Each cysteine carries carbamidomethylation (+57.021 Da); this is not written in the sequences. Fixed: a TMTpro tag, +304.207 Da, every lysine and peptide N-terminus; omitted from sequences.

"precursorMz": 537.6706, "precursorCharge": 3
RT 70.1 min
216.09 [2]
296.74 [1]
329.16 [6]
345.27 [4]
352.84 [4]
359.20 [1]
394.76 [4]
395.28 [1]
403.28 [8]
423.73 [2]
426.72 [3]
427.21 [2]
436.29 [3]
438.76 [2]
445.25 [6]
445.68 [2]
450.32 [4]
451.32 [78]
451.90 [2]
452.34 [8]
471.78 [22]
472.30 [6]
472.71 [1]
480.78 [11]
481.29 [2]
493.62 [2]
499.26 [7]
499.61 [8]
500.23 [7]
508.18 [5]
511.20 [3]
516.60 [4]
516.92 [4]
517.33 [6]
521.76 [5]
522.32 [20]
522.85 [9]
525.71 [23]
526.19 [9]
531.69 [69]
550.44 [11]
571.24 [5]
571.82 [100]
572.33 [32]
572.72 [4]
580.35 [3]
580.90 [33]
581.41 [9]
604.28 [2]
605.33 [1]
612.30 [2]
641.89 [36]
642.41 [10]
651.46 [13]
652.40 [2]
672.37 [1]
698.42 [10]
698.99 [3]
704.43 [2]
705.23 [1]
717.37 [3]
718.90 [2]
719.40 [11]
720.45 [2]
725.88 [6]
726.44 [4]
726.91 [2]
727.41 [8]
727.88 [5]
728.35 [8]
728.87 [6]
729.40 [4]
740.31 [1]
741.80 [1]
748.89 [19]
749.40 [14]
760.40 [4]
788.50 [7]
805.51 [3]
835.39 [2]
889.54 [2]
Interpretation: VAEIATATVK
Match probability: 0.65
Next best: VAELATATVK, 0.30
Observed mass: 1609.990 Da
Peak annotations (best match):
451.32	y1
471.78	b7-H2O^2
480.78	b7^2
522.32	b8-H2O^2
550.44	y2
571.82	b9-H2O^2
580.90	b9^2
651.46	y3
652.40	y3 M+1
704.43	y4-H2O
705.23	y4-H2O M+1
717.37	b4
788.50	b5

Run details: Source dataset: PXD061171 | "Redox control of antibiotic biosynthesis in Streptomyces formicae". The analysed material came from Streptomyces formicae. Sample details: material: whole-cell biomass; medium: SFM agar; time: 5 days growth. Proteolytic enzyme: trypsin. Acquisition details: instrument Orbitrap Eclipse, fragmentation CID. MS2 resolution: low (0.5 m/z tolerance).